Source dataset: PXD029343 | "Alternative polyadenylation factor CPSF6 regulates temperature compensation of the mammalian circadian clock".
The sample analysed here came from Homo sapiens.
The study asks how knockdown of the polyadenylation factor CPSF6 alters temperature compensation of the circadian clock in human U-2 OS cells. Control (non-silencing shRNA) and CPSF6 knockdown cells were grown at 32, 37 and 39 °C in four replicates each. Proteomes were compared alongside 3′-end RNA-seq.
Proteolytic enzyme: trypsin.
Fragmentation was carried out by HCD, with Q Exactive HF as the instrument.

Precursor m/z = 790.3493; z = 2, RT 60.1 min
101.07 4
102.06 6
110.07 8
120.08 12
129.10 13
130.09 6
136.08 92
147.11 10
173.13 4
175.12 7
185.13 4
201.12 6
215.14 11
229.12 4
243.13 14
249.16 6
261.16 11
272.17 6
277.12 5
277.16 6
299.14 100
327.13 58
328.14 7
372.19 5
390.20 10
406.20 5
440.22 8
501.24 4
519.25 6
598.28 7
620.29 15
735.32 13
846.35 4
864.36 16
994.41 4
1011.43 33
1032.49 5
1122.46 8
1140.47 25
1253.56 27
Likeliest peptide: YYLEFEDTEENK, probability 0.99
Calculated mass: 1578.6726 Da
Bonds covered: 10 of 11
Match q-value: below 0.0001
Stretches of unproven order: none
Peaks accounted for: 147.11 y1+, 261.16 y2+, 390.20 y3+, 519.25 y4+, 620.29 y5+, 735.32 y6+, 864.36 y7+, 1011.43 y8+, 1140.47 y9+, 1253.56 y10+, 327.13 b2+, 440.22 b3+, 129.10 y1-H2O+, 130.09 y1-NH3+, 372.19 y3-H2O+, 501.24 y4-H2O+, 846.35 y7-H2O+, 994.41 y8-NH3+, 1122.46 y9-H2O+, 299.14 a2+, 215.14 internal LE-CO, 243.13 internal LE, 249.16 internal YL-CO, 277.12 internal EF, 277.16 internal YL, 406.20 internal YLE, 102.06 immonium E, 120.08 immonium F, 136.08 immonium Y